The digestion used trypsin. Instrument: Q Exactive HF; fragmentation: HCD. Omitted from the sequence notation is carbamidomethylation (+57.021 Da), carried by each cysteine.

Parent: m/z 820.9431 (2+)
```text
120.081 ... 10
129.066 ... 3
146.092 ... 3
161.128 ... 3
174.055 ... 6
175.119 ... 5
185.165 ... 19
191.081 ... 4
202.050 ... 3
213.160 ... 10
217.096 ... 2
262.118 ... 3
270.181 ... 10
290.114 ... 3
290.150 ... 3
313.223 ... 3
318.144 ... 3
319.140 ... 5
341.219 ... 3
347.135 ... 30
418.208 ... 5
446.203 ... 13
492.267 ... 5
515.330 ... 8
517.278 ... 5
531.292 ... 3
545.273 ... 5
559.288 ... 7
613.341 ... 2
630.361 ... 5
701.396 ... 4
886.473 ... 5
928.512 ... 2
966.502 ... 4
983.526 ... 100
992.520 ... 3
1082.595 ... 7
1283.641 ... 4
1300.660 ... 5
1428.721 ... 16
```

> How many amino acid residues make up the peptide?
It contains 15 residues.

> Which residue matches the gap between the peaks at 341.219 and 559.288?
The spacing comes out at 218.069. That corresponds to tryptophan (W) with dioxidation, residue mass 218.069.

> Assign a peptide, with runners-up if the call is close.
IVGAW(+31.99)VPGQADNLLR
Match probability: 0.90

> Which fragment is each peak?
983.53 = y9, 347.14 = int(GAW(+31.99)), 185.17 = a2, 1428.72 = y13, 446.20 = int(VGAW(+31.99)), 213.16 = b2, 270.18 = b3, 515.33 = y4, 559.29 = b5, 1082.60 = y10, 1300.66 = y11, 492.27 = y9++, 630.36 = y5, 886.47 = y8, 175.12 = y1, 1283.64 = y11-NH3, 966.50 = y9-NH3, 701.40 = y6, 531.29 = a5, 290.15 = int(W(+31.99)V-CO), 262.12 = int(AW(+31.99)-CO), 341.22 = b4, 318.14 = int(W(+31.99)V), 313.22 = a4, 290.11 = int(AW(+31.99)), 129.07 = int(GA)

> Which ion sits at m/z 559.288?
m/z: 559.288 | Ion: b5 | Description: the first 5 residues (IVGAW), charge 1+

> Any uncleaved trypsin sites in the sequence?
No missed sites.